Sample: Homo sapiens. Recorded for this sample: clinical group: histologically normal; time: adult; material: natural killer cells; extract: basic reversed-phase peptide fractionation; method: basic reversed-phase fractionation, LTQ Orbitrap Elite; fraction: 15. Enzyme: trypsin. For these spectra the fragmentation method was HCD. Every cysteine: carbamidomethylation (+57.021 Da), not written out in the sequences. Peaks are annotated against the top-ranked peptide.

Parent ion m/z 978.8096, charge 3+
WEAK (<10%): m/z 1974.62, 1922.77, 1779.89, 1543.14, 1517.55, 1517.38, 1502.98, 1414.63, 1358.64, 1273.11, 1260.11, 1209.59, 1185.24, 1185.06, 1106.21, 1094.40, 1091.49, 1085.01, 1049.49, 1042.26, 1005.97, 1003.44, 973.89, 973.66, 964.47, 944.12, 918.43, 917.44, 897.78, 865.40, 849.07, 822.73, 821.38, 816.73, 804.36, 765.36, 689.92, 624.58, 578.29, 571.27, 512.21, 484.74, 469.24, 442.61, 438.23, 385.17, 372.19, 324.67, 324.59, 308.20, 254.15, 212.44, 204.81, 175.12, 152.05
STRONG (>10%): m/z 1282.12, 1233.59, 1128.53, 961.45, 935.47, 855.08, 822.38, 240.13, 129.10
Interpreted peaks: {"175.12": "y1", "308.20": "PPL internal", "372.19": "b3", "385.17": "PETG internal", "469.24": "b4", "578.29": "y6", "855.08": "y25^3+", "865.40": "y9", "897.78": "y26^3+", "1005.97": "y19^2+", "1049.49": "y20^2+", "1085.01": "y21^2+", "1091.49": "y11", "1128.53": "y22^2+", "1185.06": "y23^2+", "1233.59": "y24^2+", "1273.11": "y25-H2O^2+", "1282.12": "y25^2+", "1414.63": "y14"}
ID: [Carbamyl]-AEKPPLSASSPQQRPPEPETGESAGTSR
Posterior probability: 0.90
PTMs: carbamylation on the N-terminus
Monoisotopic mass: 2933.4115 Da
Precursor mass error: -1.5 ppm
Species: Homo sapiens
Observed mass: 2933.407 Da
Order taken from the database: A1-E2, S10-R14, P15-E17, P18-E19, T20-E22, S23-S27